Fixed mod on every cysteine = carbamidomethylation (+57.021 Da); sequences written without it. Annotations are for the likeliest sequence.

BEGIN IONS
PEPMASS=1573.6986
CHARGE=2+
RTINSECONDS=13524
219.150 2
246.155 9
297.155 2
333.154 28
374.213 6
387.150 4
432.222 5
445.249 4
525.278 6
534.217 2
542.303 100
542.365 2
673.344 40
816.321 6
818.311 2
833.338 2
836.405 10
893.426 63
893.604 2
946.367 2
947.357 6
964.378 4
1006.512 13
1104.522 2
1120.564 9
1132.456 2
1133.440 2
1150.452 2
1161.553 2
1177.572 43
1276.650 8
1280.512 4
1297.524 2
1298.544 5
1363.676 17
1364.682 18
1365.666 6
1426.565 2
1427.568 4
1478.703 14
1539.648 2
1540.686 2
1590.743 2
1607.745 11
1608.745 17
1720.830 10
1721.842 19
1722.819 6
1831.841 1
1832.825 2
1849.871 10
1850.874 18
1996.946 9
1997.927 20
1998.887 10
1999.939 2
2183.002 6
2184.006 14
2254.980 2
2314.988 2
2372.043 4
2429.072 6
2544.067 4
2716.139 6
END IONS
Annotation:
246.155,y2
374.213,y3
445.249,y4
542.303,y5
836.405,y7
893.426,y8
1006.512,y9
1120.564,y10
1177.572,y11
1276.650,y12
1363.676,y13
1478.703,y14
1607.745,y15
1720.830,y16
1849.871,y17
1996.946,y18
2183.002,y19
333.154,b3
432.222,b4
833.338,b9
964.378,b10
1150.452,b11
1297.524,b12
1426.565,b13
1539.648,b14
525.278,y5-NH3
1831.841,y17-H2O
1832.825,y17-NH3
816.321,b9-NH3
946.367,b10-H2O
947.357,b10-NH3
1132.456,b11-H2O
1133.440,b11-NH3
1280.512,b12-NH3
297.155,int PAQ
387.150,int VGDD
1364.682,y13 iso1
1608.745,y15 iso1
1721.842,y16 iso1
1850.874,y17 iso1
2184.006,y19 iso1
Potential peptides:
1. NAFVGDDGGMWFELEDSVGNIGFM(ox)PAQAR (confidence 0.99)
Precursor mass error: -2.6 ppm
Cleavages seen: 20 of 28
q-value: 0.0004

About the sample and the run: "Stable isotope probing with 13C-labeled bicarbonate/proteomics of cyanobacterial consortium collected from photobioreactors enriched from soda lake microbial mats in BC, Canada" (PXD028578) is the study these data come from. This one is from Phormidium sp. OSCR. Cell pellets lysed in SDT buffer with bead beating and heating; FASP tryptic digestion; nanoLC on 50 cm PepMap C18 column, 260 min gradient, Q Exactive Plus Orbitrap; 13C/12C of peptides by Calis-p. Experimental condition: material: cell pellet; treatment: 13C-bicarbonate (2% 13C); setting: stirred photobioreactor, 16:8 h light:dark. enzyme=trypsin. Fragmentation = HCD.